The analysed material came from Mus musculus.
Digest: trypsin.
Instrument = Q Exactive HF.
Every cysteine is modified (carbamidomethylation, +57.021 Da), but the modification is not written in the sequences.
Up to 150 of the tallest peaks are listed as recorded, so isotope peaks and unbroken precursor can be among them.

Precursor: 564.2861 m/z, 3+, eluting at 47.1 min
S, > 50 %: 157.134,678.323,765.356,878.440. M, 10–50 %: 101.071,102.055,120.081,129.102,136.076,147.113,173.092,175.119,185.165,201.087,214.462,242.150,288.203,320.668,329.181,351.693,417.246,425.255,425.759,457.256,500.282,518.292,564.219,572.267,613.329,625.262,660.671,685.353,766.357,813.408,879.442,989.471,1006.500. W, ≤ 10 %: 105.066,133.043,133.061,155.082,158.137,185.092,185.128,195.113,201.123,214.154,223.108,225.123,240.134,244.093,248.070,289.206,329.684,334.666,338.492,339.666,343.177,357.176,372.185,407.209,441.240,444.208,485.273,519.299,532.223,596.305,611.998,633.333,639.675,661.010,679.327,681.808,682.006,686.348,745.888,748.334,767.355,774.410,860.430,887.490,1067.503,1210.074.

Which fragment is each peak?
175.12 is y1, 288.20 is y2, 417.25 is y3, 518.29 is y4, 678.32 is y5, 339.67 is y5²⁺, 765.36 is y6, 878.44 is y7, 1006.50 is y8, 745.89 is y12²⁺, 201.09 is b2, 329.18 is b3, 444.21 is b4, 572.27 is b5, 685.35 is b6, 343.18 is b6²⁺, 813.41 is b7, 407.21 is b7²⁺, 500.28 is y4-H2O, 748.33 is y6-NH3, 860.43 is y7-H2O, 989.47 is y8-NH3, 334.67 is b6-NH3²⁺, 173.09 is a2, 201.12 is LS internal, 214.15 is QL-CO internal, 242.15 is QL internal, 244.09 is DQ internal, 248.07 is SC internal, 357.18 is DQL internal, 372.19 is KDQ internal, 485.27 is KDQL internal, 101.07 is imm(Q), 102.06 is imm(E), 133.04 is imm(C(cam)), 289.21 is y2 iso1, 519.30 is y4 iso1, 679.33 is y5 iso1, 766.36 is y6 iso1, 767.36 is y6 iso2, 879.44 is y7 iso1

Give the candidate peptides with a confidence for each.
1. AEKDQLQLSCTELR - secure

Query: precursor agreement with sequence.
By calculation the m/z is 564.2858, which means an error of +0.5 ppm.

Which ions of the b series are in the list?
b2, b3, b4, b5, b6 and b7.